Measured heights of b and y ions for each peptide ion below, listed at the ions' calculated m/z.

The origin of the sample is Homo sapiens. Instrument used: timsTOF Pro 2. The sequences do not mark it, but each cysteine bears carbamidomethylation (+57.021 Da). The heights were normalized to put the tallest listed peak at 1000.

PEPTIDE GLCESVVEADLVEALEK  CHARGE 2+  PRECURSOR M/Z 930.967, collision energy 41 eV
x 331.143 relInt 518 annotation b3,
x 389.239 relInt 518 annotation y3,
x 460.186 relInt 129 annotation b4,
x 460.277 relInt 482 annotation y4,
x 547.218 relInt 529 annotation b5,
x 589.319 relInt 906 annotation y5,
x 646.286 relInt 1000 annotation b6,
x 688.388 relInt 294 annotation y6,
x 745.355 relInt 294 annotation b7,
x 801.472 relInt 718 annotation y7,
x 874.398 relInt 741 annotation b8,
x 916.499 relInt 294 annotation y8,
x 945.435 relInt 577 annotation b9,
x 987.536 relInt 906 annotation y9,
x 1060.462 relInt 635 annotation b10,
x 1116.578 relInt 718 annotation y10,
x 1173.546 relInt 376 annotation b11,
x 1215.647 relInt 718 annotation y11,
x 1314.715 relInt 271 annotation y12,
x 1401.747 relInt 235 annotation y13,
x 1530.790 relInt 282 annotation y14

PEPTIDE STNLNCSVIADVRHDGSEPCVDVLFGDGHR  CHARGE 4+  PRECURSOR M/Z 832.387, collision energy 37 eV
x 369.199 relInt 677 annotation y3,
x 416.214 relInt 731 annotation b4,
x 450.738 relInt 118 annotation y8²⁺,
x 484.226 relInt 258 annotation y4,
x 530.257 relInt 108 annotation b5,
x 541.248 relInt 925 annotation y5,
x 686.327 relInt 807 annotation y12²⁺,
x 688.316 relInt 1000 annotation y6,
x 801.400 relInt 151 annotation y7,
x 876.388 relInt 108 annotation b8,
x 1015.496 relInt 376 annotation y9,
x 1114.564 relInt 548 annotation y10,
x 1169.535 relInt 269 annotation y21²⁺,
x 1175.536 relInt 237 annotation b11,
x 1320.113 relInt 355 annotation b24²⁺

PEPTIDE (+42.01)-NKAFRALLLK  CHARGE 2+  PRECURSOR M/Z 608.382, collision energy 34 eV
x 260.197 relInt 922 annotation y2,
x 373.281 relInt 531 annotation y3,
x 486.365 relInt 750 annotation y4,
x 557.402 relInt 844 annotation y5,
x 659.362 relInt 484 annotation b5,
x 730.399 relInt 328 annotation b6,
x 843.484 relInt 438 annotation b7,
x 956.568 relInt 1000 annotation b8,
x 1069.652 relInt 156 annotation b9

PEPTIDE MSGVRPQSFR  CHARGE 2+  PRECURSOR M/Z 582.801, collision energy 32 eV
x 409.219 relInt 379 annotation y3,
x 531.271 relInt 172 annotation b5,
x 537.278 relInt 1000 annotation y4,
x 634.331 relInt 362 annotation y5,
x 790.432 relInt 172 annotation y6,
x 843.414 relInt 965 annotation b8

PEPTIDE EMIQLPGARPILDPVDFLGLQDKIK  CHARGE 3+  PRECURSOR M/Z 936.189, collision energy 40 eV
x 374.174 relInt 485 annotation b3,
x 502.233 relInt 938 annotation b4,
x 503.319 relInt 917 annotation y4,
x 531.321 relInt 959 annotation y9²⁺,
x 588.835 relInt 495 annotation y10²⁺,
x 615.317 relInt 423 annotation b5,
x 686.895 relInt 278 annotation y12²⁺,
x 712.370 relInt 258 annotation b6,
x 717.892 relInt 289 annotation b13²⁺,
x 744.409 relInt 474 annotation y13²⁺,
x 800.951 relInt 237 annotation y14²⁺,
x 801.483 relInt 227 annotation y7,
x 914.567 relInt 433 annotation y8,
x 984.070 relInt 928 annotation y17²⁺,
x 1048.099 relInt 103 annotation y19²⁺,
x 1061.635 relInt 227 annotation y9,
x 1096.625 relInt 1000 annotation y20²⁺,
x 1153.168 relInt 526 annotation y21²⁺,
x 1176.662 relInt 113 annotation y10,
x 1206.666 relInt 443 annotation b11,
x 1210.138 relInt 103 annotation b22²⁺,
x 1217.197 relInt 381 annotation y22²⁺,
x 1273.739 relInt 649 annotation y23²⁺,
x 1274.186 relInt 495 annotation b23²⁺,
x 1275.731 relInt 103 annotation y11,
x 1330.728 relInt 485 annotation b24²⁺,
x 1372.783 relInt 309 annotation y12

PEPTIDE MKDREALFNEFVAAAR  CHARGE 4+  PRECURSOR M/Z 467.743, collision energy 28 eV
x 317.193 relInt 430 annotation y3,
x 366.179 relInt 207 annotation b6²⁺,
x 388.230 relInt 1000 annotation y4,
x 422.721 relInt 170 annotation b7²⁺,
x 487.299 relInt 459 annotation y5,
x 496.255 relInt 341 annotation b8²⁺,
x 531.271 relInt 81 annotation b4,
x 553.277 relInt 207 annotation b9²⁺,
x 617.798 relInt 81 annotation b10²⁺,
x 634.367 relInt 89 annotation y6,
x 731.350 relInt 311 annotation b6,
x 844.435 relInt 348 annotation b7,
x 991.503 relInt 163 annotation b8,
x 1105.546 relInt 393 annotation b9,
x 1234.589 relInt 74 annotation b10

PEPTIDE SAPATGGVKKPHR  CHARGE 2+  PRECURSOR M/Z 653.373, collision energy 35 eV
x 312.178 relInt 573 annotation y2,
x 327.166 relInt 307 annotation b4,
x 409.231 relInt 1000 annotation y3,
x 537.326 relInt 267 annotation y4,
x 641.325 relInt 147 annotation b8,
x 665.421 relInt 867 annotation y5,
x 764.489 relInt 573 annotation y6,
x 821.510 relInt 560 annotation y7,
x 878.532 relInt 547 annotation y8,
x 979.580 relInt 653 annotation y9,
x 1050.617 relInt 960 annotation y10,
x 1131.627 relInt 280 annotation b12,
x 1147.669 relInt 160 annotation y11

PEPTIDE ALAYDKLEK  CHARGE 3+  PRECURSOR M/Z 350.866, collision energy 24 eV
x 389.239 relInt 436 annotation y3,
x 398.216 relInt 727 annotation y6²⁺,
x 517.334 relInt 218 annotation y4,
x 632.361 relInt 418 annotation y5,
x 795.425 relInt 1000 annotation y6,
x 866.462 relInt 455 annotation y7